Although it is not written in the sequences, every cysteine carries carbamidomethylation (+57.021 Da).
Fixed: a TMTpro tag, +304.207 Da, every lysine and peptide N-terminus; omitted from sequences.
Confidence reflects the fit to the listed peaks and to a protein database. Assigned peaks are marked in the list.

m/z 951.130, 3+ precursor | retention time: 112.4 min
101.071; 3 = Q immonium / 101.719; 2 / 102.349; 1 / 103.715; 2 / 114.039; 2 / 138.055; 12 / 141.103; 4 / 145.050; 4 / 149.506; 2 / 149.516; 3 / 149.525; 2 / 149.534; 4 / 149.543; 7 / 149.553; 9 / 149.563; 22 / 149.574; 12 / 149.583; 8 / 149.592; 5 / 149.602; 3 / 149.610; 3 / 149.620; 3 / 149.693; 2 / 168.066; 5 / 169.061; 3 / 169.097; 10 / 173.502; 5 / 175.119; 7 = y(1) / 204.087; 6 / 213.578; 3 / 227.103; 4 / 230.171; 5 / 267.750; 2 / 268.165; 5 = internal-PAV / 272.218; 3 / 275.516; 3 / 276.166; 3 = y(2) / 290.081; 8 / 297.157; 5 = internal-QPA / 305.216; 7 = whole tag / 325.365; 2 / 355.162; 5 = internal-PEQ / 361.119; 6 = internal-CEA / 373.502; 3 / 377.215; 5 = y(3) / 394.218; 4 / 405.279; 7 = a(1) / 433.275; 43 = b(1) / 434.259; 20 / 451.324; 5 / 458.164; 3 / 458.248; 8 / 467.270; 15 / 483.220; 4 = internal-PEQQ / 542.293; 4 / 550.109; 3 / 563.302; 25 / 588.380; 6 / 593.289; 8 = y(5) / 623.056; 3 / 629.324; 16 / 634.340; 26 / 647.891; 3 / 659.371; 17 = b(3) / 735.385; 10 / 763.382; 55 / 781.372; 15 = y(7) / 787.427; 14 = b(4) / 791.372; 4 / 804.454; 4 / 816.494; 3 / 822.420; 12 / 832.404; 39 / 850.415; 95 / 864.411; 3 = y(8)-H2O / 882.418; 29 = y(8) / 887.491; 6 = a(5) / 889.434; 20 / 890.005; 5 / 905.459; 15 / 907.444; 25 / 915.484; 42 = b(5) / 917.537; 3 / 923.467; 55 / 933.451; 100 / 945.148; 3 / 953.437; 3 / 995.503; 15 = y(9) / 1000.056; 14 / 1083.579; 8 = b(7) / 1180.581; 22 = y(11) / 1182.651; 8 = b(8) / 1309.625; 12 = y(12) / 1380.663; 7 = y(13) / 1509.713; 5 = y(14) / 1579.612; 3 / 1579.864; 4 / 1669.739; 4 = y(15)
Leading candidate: QPEQQPAVCEAEGQLTSTSETTR, very high, 99%
Modifications: only the fixed ones | Molecular formula: C110[13C]7H192N32[15N]2O46S | Theoretical neutral mass: 2850.3626 Da | Backbone bonds with an ion: 17 of 22 | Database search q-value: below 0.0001 | From protein: STE20-like serine/threonine-protein kinase (Slk, O54988) | Position in protein: 606-628 | Species: Mus musculus

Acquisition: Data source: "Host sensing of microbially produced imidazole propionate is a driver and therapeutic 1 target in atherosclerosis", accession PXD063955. Derived from Mus musculus. The study tests whether the microbial metabolite imidazole propionate (ImP) drives atherosclerosis through the imidazoline-1 receptor in myeloid cells. Mouse bone marrow-derived macrophages and embryonic fibroblasts were treated in vitro with or without ImP (10 µM), with or without the receptor antagonist AGN192403, for 3 h, then analysed by proteomics and phosphoproteomics. Cleavage enzyme: trypsin. Fragmentation was carried out by HCD, with Orbitrap Fusion as the instrument.